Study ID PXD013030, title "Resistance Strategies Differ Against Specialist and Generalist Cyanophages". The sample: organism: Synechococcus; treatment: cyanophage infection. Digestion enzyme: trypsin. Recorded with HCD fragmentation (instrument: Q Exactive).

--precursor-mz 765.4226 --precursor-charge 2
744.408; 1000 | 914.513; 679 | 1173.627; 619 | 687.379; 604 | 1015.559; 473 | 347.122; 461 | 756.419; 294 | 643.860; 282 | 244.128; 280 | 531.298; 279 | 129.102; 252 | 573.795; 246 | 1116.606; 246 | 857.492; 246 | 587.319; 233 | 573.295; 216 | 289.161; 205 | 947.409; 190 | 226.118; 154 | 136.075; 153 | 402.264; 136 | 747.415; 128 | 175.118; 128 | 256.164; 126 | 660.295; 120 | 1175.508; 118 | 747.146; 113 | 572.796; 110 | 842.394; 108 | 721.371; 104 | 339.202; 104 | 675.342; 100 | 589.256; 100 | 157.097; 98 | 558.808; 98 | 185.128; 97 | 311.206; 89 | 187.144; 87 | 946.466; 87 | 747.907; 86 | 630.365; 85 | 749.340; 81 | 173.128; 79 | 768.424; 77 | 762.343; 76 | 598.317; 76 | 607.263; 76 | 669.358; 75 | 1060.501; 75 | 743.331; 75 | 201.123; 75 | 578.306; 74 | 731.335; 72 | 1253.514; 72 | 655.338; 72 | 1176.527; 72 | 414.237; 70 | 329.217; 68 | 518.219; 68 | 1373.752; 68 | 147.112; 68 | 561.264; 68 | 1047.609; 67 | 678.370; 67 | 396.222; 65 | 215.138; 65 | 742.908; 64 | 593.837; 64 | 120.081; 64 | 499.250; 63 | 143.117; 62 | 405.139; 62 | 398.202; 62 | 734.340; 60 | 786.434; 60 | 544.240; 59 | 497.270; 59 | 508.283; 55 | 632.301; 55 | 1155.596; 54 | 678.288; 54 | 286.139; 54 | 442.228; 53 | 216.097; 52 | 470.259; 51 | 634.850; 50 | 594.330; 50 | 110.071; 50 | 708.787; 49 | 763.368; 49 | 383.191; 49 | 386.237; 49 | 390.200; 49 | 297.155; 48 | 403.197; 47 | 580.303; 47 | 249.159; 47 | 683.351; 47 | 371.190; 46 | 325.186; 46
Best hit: GVSLGTTGIGGVGK(+57.02)GGR
Estimated confidence: moderate, 70%
Peak annotations:
ion	m/z
y1	175.118
y3	289.161
y5	531.298
y6	630.365
y8	744.408
y9	857.492
y10	914.513
y11	1015.559
y11^2	508.283
y12	1116.606
y12^2	558.808
y13	1173.627
y13^2	587.319
y14^2	643.860
y15	1373.752
b2	157.097
b3	244.128
b5	414.237
b9	786.434
b16^2	678.370
y14-H2O^2	634.850
b3-H2O	226.118
b4-H2O	339.202
b5-H2O	396.222
b6-H2O	497.270
b7-H2O	598.317
b8-H2O	655.338
b9-H2O	768.424
b16-H2O^2	669.358
a2	129.102
a5	386.237
p-H2O^2	756.419
int(SL-CO)	173.128
int(SL)	201.123